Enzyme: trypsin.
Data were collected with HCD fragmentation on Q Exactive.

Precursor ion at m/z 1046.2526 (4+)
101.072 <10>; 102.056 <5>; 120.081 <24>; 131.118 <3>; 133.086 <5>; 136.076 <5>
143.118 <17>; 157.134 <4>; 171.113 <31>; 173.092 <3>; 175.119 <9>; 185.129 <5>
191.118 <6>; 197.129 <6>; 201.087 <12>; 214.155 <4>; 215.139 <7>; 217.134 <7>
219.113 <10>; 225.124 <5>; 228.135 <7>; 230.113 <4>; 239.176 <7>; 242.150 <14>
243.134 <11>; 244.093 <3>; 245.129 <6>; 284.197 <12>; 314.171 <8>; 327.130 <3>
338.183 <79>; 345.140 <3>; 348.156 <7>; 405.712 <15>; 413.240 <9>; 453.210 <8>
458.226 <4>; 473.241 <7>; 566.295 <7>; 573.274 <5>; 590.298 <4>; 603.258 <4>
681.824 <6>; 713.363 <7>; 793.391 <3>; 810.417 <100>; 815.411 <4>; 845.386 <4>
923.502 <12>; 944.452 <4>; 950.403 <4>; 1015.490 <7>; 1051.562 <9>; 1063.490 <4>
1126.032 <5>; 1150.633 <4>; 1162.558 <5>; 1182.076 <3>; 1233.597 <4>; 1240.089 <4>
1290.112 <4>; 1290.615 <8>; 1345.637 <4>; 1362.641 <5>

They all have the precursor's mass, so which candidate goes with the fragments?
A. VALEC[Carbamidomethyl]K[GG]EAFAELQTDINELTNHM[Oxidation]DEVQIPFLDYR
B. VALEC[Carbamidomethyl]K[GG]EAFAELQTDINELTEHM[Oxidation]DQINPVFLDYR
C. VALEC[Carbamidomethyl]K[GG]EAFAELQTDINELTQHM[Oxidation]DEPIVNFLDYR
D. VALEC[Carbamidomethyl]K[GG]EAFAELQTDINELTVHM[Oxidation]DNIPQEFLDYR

(A)
The b and y ion matches total 23 for A, 18 for B, 18 for C and 18 for D.

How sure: 99%
Explained peaks: 101.07 (Q immonium), 102.06 (E immonium), 120.08 (F immonium), 136.08 (Y immonium), 143.12 (a2), 157.13 (int AL-CO), 171.11 (b2), 173.09 (int EA-CO), 175.12 (y1), 185.13 (int AL), 191.12 (int AF-CO), 197.13 (int LT-H2O), 201.09 (int EA), 214.16 (int LQ-CO), 215.14 (int LT), 217.13 (int PF-CO), 219.11 (int AF), 225.12 (int LE-H2O), 228.14 (int IN), 230.11 (int QT), 242.15 (int LQ), 243.13 (int LE), 244.09 (int NE), 245.13 (int PF), 284.20 (b3), 314.17 (int ALE), 327.13 (int QTD-H2O), 338.18 (y2), 345.14 (int QTD), 348.16 (int EAF), 405.71 (y6 2+), 413.24 (b4), 453.21 (y3), 458.23 (int LQTD), 473.24 (int PFLD), 566.30 (y4), 573.27 (b5), 590.30 (int K[GG]EAF), 603.26 (int C[Carbamidomethyl]K[GG]EA), 681.82 (b11 2+), 713.36 (y5), 793.39 (y6-NH3), 810.42 (y6), 815.41 (b6), 923.50 (y7), 944.45 (b7), 1015.49 (b8), 1051.56 (y8), 1150.63 (y9), 1162.56 (b9), 1182.08 (y19 2+), 1233.60 (b10), 1290.11 (y21 2+), 1290.62 (y21 2+ 13C), 1345.64 (y22-NH3 2+), 1362.64 (b11)